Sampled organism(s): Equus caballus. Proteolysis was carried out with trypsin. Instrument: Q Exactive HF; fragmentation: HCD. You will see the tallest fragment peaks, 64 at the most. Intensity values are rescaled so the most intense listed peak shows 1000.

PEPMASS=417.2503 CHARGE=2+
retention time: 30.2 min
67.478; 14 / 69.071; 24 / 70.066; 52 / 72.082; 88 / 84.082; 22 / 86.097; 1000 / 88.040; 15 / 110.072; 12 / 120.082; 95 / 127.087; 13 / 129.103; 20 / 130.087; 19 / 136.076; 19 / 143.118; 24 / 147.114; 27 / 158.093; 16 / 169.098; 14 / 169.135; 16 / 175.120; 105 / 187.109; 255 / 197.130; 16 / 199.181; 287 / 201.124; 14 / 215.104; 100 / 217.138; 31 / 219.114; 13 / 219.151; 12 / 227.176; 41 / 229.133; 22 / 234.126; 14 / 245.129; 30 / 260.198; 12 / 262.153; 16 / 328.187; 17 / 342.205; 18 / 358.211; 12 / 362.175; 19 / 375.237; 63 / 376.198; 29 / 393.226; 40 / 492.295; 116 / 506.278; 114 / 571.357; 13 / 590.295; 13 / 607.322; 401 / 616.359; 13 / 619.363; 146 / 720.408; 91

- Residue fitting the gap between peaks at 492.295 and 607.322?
  Between the peaks lies a gap of 115.027, matching aspartate (D), for which the residue mass is 115.027.

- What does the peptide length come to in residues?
  Its length is 7 residues.

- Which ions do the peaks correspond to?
  * 175.12 = y1
* 393.23 = y3
* 492.30 = y4
* 607.32 = y5
* 720.41 = y6
* 227.18 = b2
* 342.21 = b3
* 158.09 = y1-17
* 229.13 = y2-17
* 376.20 = y3-17
* 590.30 = y5-17
* 199.18 = a2
* 187.11 = int DV-28
* 215.10 = int DV
* 219.11 = int FA
* 328.19 = int IDV
* 362.18 = int DVF
* 72.08 = V immonium
* 86.10 = L/I immonium
* 88.04 = D immonium
* 120.08 = F immonium

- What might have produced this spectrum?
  {"IIDVFAR": "secure"}